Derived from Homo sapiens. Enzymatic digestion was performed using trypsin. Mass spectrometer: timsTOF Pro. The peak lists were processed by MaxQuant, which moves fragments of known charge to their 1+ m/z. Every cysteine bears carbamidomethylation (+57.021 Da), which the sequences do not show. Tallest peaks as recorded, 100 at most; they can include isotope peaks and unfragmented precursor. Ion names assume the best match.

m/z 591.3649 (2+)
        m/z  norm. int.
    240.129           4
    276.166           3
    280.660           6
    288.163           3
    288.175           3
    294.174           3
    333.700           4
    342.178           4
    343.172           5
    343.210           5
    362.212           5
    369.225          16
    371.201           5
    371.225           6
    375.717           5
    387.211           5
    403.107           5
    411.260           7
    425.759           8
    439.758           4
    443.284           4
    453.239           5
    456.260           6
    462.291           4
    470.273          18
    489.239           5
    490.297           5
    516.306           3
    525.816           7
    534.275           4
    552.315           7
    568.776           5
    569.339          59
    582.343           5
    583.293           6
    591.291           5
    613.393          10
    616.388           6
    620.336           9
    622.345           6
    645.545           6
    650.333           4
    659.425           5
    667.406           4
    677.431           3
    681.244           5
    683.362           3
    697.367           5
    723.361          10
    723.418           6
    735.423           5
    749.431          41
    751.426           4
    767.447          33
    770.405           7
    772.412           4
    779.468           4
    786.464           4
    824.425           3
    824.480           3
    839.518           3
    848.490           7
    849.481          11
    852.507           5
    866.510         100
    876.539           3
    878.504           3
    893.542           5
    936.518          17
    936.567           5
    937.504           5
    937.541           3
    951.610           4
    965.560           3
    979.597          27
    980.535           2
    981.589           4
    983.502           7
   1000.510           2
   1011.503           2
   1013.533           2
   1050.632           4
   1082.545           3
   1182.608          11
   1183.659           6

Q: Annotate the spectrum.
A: y6 (613.393); b3 +KQN (371.201); b4 +V (470.273); b5 +V (569.339); b6++ +P (333.700); b7 +T (767.447); b8 +V (866.510); b9 +L (979.597); b9++ (490.297); b10 +A (1050.632); b10++ (525.816); b4-NH3 (453.239); b5-NH3 (552.315); b5-H2O++ (276.166); b7-H2O (749.431); b7-NH3++ (375.717); b8-H2O (848.490); b8-NH3 (849.481); a3 (343.210); int(QNV) (342.178); int(PTVL) (411.260)

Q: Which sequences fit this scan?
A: KQNVVPTVLAL
Estimated confidence: 99%
Next best: none

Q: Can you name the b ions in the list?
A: b3, b4, b5, b6, b7, b8, b9 and b10.

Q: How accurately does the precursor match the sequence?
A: Theoretical m/z 591.3663; mass error -2.3 ppm.

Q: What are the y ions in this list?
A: y6.

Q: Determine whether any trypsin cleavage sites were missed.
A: The chain stayed uncut after K1, which makes 1.